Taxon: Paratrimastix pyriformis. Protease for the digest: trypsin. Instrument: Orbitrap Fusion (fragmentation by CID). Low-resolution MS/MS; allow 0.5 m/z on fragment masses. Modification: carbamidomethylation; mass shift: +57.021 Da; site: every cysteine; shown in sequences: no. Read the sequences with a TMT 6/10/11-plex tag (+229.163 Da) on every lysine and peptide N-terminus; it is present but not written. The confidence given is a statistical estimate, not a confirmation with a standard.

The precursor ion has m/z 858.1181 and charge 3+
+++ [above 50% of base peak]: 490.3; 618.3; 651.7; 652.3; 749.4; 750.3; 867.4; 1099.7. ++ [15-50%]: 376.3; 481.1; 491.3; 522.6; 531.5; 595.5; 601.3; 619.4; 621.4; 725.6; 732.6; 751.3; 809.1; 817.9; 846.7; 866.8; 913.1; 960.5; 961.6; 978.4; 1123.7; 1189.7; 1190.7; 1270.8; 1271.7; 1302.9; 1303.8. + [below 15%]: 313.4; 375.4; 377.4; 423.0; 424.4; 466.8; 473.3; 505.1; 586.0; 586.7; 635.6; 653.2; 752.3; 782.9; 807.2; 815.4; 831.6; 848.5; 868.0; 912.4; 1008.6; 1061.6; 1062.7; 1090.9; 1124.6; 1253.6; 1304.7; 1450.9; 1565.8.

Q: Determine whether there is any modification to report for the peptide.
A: Nope.

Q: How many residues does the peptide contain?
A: Peptide length = 17 residues.

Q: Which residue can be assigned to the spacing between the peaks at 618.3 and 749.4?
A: It works out to 131.1, which fits methionine (M) (residue mass 131.0).

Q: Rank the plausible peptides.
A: FIMEPITQIFDCVMQNK
Estimated probability: 99%

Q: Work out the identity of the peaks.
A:
750.3: b4
749.4: y4
652.3: b9 2+
490.3: y2 or b2
618.3: y3
960.5: b6
376.3: y1
751.3: b4 M+1
725.6: b10 2+
1189.7: b8
978.4: b14 2+
595.5: b8 2+
961.6: b6 M+1
1190.7: b8 M+1
601.3: y3-NH3
619.4: y3 M+1
1123.7: y7
621.4: b3
912.4: b13 2+ or y13 2+
1008.6: y6
1124.6: y7 M+1
1061.6: b7
377.4: y1 M+1
807.2: y11 2+
848.5: y5
782.9: b11 2+
375.4: y4 2+

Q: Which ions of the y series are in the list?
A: y1, y3, y4, y5, y6, y7 and y11.

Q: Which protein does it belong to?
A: Elongation factor 2 (PAPYR_8680, A0ABQ8UCI6), residues 337 to 353; the same sequence is also encoded elsewhere (other genes: 1).

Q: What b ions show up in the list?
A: b3, b4, b6, b7, b8, b9, b10, b11 and b14.

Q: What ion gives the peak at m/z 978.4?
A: The peak at m/z 978.4 is the ion b14 2+, which here means the first 14 residues (FIMEPITQIFDCVM), charge 2+.